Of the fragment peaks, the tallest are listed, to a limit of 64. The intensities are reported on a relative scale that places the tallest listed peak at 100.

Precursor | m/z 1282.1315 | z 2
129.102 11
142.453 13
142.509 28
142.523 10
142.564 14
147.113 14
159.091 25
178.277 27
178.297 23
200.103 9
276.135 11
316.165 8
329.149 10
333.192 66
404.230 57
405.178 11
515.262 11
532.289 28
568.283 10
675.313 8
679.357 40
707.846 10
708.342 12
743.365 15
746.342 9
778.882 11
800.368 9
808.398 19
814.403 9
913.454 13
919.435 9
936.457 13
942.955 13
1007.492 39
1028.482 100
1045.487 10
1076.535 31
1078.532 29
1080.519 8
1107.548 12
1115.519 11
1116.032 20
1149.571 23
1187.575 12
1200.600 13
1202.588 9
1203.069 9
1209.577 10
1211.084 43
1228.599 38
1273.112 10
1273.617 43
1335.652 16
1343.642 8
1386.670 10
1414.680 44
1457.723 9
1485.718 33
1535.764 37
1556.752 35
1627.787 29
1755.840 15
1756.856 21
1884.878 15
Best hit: AAPGDRTMLDSLWAAAQEFQAWK (prob. 0.90)
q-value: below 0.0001; Order taken from the database: P3-D5, T7-M8
Peak annotations:
m/z 1028.482: b10
m/z 333.192: y2
m/z 404.230: y3
m/z 1414.680: b13
m/z 1273.617: p-NH3++
m/z 1211.084: y21++
m/z 679.357: y5
m/z 1007.492: y8
m/z 1228.599: b12
m/z 1535.764: y13
m/z 1556.752: b15
m/z 1485.718: b14
m/z 1076.535: y18++
m/z 1078.532: y9
m/z 1627.787: b16
m/z 532.289: y4
m/z 159.091: Imm-W
m/z 1149.571: y10
m/z 1756.856: b17 M+1
m/z 1116.032: b21++
m/z 808.398: y6
m/z 1335.652: y11
m/z 1755.840: b17
m/z 743.365: b14++
m/z 1884.878: b18
m/z 147.113: y1
m/z 942.955: b18++
m/z 913.454: b9
m/z 936.457: y7
m/z 1200.600: a12
m/z 708.342: b13++ M+1
m/z 1115.519: b11
m/z 129.102: y1-H2O
m/z 405.178: QEF internal
m/z 778.882: b15++
m/z 515.262: y4-NH3
m/z 276.135: FQ internal
m/z 1273.112: p-H2O++
m/z 329.149: AQE internal
m/z 707.846: b13++
m/z 568.283: b6
m/z 200.103: AQ internal
m/z 1457.723: a14
m/z 814.403: b16++
m/z 919.435: y7-NH3
m/z 800.368: b8
m/z 1080.519: b20++
m/z 316.165: y2-NH3

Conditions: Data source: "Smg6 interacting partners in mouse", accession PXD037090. The sample is from Mus musculus. The sample: material: chromatoid body from testis; genotype: control (Smg6 floxed, Ngn3-Cre negative); extract: DDX4 immunoprecipitation (chromatoid body isolation). Protein cleavage by trypsin. Mass spectrometer LTQ Orbitrap Elite, fragmentation HCD.